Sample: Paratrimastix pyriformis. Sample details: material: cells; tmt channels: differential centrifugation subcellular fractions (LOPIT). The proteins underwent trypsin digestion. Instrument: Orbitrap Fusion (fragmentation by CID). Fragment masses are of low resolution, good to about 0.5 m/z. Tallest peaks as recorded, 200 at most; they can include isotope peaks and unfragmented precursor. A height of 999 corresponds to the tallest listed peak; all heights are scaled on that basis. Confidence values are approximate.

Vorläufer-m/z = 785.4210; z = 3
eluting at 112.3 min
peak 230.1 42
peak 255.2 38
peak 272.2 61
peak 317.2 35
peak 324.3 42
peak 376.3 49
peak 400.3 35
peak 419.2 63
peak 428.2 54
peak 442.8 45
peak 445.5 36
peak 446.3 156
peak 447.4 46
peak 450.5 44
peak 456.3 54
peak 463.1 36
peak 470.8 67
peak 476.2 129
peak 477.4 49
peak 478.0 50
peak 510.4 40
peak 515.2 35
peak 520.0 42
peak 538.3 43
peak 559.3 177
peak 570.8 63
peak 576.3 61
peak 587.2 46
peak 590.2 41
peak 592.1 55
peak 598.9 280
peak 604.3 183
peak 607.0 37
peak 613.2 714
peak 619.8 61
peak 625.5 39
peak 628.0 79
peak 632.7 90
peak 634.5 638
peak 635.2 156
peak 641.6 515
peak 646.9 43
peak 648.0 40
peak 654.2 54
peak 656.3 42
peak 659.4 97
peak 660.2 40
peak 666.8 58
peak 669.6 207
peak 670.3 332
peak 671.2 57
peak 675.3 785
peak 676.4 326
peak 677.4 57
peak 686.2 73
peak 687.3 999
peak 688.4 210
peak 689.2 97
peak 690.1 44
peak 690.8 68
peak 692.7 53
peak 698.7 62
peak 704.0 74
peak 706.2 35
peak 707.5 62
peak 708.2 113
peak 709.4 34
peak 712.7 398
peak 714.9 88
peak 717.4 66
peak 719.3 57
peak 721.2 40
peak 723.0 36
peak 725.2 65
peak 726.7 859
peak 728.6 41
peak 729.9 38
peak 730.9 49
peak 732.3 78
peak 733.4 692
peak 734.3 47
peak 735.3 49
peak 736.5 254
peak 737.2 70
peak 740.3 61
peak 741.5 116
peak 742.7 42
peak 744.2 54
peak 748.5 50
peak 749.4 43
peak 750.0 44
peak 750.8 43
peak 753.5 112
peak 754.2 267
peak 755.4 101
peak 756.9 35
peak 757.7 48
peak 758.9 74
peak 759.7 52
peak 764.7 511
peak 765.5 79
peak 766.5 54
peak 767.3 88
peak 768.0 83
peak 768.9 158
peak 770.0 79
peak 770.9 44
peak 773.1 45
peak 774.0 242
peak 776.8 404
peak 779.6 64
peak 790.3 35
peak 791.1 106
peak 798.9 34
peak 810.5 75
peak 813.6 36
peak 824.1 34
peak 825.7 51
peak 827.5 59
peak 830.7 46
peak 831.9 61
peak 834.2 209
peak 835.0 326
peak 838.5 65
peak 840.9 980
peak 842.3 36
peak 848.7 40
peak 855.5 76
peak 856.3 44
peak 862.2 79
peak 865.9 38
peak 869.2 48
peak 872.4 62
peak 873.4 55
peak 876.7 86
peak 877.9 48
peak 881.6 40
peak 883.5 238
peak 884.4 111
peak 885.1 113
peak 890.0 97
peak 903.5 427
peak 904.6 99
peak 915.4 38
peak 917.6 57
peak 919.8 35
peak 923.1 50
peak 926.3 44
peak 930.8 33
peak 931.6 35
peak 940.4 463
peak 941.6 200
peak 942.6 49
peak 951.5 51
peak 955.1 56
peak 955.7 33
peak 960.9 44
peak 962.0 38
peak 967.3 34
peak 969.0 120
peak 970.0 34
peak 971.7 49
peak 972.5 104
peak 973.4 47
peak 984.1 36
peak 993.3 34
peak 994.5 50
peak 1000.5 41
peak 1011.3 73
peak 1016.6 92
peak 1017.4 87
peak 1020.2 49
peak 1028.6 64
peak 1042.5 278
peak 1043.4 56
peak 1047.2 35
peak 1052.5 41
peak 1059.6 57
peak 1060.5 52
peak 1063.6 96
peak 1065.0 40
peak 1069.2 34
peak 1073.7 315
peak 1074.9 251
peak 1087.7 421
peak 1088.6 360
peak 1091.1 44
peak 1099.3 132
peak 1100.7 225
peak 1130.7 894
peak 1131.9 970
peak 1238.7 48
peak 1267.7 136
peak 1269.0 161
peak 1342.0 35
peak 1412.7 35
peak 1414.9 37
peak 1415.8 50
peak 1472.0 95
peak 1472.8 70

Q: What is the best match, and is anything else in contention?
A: [TMT6plex]-SELQPVGFHGGLIDAQGFPR
Posterior probability: 0.99

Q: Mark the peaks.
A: 272.2 -> y(2), 317.2 -> b(1), 419.2 -> y(3), 446.3 -> b(2), 447.4 -> b(2) isotope, 476.2 -> y(4), 477.4 -> y(4) isotope, 559.3 -> b(3), 604.3 -> y(5), 613.2 -> b(9)++, 634.5 -> y(12)++, 641.6 -> b(10)++, 670.3 -> b(11)++, 675.3 -> y(6), 676.4 -> y(6) isotope, 687.3 -> b(4), 688.4 -> b(4) isotope, 708.2 -> y(13)++, 726.7 -> b(12)++, 736.5 -> y(14)++, 774.0 -> b(13)-H2O++, 840.9 -> b(14)++, 883.5 -> b(6), 884.4 -> b(6) isotope, 903.5 -> y(8), 904.6 -> y(8) isotope, 969.0 -> b(17)++, 1016.6 -> y(9), 1042.5 -> b(18)++, 1073.7 -> y(10), 1087.7 -> b(8), 1088.6 -> b(8) isotope, 1130.7 -> y(11), 1267.7 -> y(12)

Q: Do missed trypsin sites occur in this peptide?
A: No missed cleavages.